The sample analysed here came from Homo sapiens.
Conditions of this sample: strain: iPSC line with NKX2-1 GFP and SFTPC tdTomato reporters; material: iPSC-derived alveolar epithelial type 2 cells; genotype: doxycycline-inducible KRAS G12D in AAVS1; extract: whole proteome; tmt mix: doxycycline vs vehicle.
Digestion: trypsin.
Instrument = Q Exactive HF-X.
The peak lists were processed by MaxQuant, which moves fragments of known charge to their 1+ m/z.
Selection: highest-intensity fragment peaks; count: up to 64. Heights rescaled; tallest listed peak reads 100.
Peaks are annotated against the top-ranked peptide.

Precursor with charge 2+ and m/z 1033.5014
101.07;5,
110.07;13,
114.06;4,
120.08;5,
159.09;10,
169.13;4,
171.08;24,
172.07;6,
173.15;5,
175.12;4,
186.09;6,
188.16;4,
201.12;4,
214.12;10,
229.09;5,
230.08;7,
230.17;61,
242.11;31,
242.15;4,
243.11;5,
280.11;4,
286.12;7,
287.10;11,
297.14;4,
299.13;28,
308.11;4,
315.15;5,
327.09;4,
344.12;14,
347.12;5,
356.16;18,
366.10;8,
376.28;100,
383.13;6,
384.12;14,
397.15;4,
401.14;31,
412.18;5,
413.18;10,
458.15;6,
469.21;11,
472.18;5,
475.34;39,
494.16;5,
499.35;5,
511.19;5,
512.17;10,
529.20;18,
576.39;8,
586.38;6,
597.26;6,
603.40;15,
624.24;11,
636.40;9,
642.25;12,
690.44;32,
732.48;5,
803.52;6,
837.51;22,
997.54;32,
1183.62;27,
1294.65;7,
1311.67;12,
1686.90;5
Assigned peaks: y1 +K[+229.1629] (376.28), y2 +V (475.34), y3 +Q (603.40), y4 +S (690.44), y5 +F (837.51), y6 +C[+57.0215] (997.54), y7 +W (1183.62), y8 +Q (1311.67), b1 +[+42.0106]-A (114.06), b2 +G (171.08), b3 +A (242.11), b4 +G (299.13), b5 +G (356.16), b6 +G (413.18), b8 +ND (642.25), y3-NH3 (586.38), y8-NH3 (1294.65), b8-H2O (624.24), a3 (214.12), int(GN) (172.07), int(GAG) (186.09), int(GGN) (229.09), int(ND) (230.08), int(IQ) (242.15), int(GAGG) (243.11), int(C[+57.0215]F-CO) (280.11), int(GGGN) (286.12), int(GND) (287.10), int(C[+57.0215]F) (308.11), int(QW) (315.15), int(GGND) (344.12), int(WC[+57.0215]) (347.12), Q immonium (101.07), F immonium (120.08), W immonium (159.09), cleaved tag (230.17)
Best candidate: [+42.0106]-AGAGGGNDIQWC[+57.0215]FSQVK[+229.1629]
Reliability: 99%
PTMs: acetylation on the N-terminus, carbamidomethylation on C12 and a TMT 6/10/11-plex tag on K17; Molecular formula: C87[13C]4H137N24[15N]O28S; Calculated mass: 2064.9890 Da; Bond coverage: 15 of 16; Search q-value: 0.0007; From protein: Serine/threonine-protein phosphatase 2A 55 kDa regulatory subunit B alpha isoform (PPP2R2A, P63151); Residues: 2-18; Stretches of unproven order: N7-D8